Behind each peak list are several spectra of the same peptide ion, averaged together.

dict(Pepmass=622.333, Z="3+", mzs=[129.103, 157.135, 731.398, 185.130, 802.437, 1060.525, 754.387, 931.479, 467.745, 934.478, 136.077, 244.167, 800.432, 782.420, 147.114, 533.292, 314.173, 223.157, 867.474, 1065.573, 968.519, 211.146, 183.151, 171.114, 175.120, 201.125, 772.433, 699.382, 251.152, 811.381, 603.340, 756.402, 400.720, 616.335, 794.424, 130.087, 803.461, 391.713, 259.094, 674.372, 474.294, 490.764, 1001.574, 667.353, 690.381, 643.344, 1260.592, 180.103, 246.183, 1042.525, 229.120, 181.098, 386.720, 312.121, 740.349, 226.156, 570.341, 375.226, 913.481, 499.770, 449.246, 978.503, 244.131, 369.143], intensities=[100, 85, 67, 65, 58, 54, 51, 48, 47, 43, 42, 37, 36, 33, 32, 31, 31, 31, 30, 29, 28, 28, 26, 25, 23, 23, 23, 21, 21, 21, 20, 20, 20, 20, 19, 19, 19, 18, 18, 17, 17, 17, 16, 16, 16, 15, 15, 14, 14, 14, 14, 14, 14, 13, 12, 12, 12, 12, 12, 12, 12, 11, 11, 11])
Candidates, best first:
1. VRKGEETPTLSYM(ox)LPK (confidence 0.99)
Mods: oxidation on M13
Chemical formula: C82H137N21O26S
Share of listed intensity explained: 42%
Cleavages seen: 9 of 15
Protein: Ribonuclease E (rne, P21513)
Location: 489-504
Organism: Escherichia coli
Peak labels: 129.103: y1-H2O | 130.087: y1-NH3 | 136.077: imm(Y) | 147.114: y1 | 226.156: y2-H2O | 244.131: y4-NH3²⁺ | 244.167: y2 | 391.713: b7-H2O²⁺ | 400.720: b7²⁺ | 449.246: b8²⁺ | 490.764: b9-H2O²⁺ | 499.770: b9²⁺ | 533.292: y9²⁺ | 570.341: b5 | 616.335: prec-H2O³⁺ | 667.353: y5 | 690.381: y6-CH4SO | 699.382: b6 | 754.387: y6 | 772.433: a7 | 782.420: b7-H2O | 800.432: b7 | 803.461: y7-CH4SO | 867.474: y7 | 968.519: y8 | 1001.574: y9-CH4SO | 1065.573: y9

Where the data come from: Source organism: Escherichia coli. Which fragmentation method? HCD.